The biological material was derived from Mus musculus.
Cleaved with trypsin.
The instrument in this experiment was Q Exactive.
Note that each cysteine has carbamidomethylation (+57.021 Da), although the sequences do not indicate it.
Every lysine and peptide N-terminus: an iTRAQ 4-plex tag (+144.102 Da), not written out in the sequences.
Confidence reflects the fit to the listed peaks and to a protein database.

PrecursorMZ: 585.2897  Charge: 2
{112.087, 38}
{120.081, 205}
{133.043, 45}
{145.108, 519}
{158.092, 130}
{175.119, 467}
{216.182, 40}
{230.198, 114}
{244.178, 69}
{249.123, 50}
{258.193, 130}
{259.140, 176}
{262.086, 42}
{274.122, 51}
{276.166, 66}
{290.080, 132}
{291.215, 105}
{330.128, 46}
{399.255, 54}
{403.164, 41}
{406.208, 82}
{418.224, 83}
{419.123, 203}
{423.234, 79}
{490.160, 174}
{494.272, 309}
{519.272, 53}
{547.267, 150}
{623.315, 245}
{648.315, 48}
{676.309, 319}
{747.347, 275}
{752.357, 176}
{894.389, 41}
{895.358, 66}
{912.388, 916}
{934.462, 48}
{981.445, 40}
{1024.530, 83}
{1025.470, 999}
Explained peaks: {"112.087": "immonium R-NH3", "120.081": "immonium F", "133.043": "immonium C(cam)", "145.108": "tag ion", "158.092": "y1-NH3", "175.119": "y1", "230.198": "a1", "249.123": "FT internal", "258.193": "b1", "259.140": "y2-NH3", "262.086": "CE-CO internal", "276.166": "y2", "290.080": "CE internal", "330.128": "EEA internal", "406.208": "y3-NH3", "418.224": "b2", "419.123": "CEE internal", "423.234": "y3", "490.160": "CEEA internal", "494.272": "y4", "519.272": "a3", "547.267": "b3", "623.315": "y5", "648.315": "a4", "676.309": "b4", "747.347": "b5", "752.357": "y6", "895.358": "y7-NH3", "912.388": "y7"}
Rank 1: ICEEAFTR
Reliability: confident
Precursor mass error: -1.7 ppm
Intensity explained: 77%
Cleavages seen: 7 of 7
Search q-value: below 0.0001
From protein: 2-oxoglutarate dehydrogenase complex component E1 (Ogdh, Q60597)
Protein positions: 565-572
Precursor neutral mass: 1168.565 Da
Order not shown by the fragments: none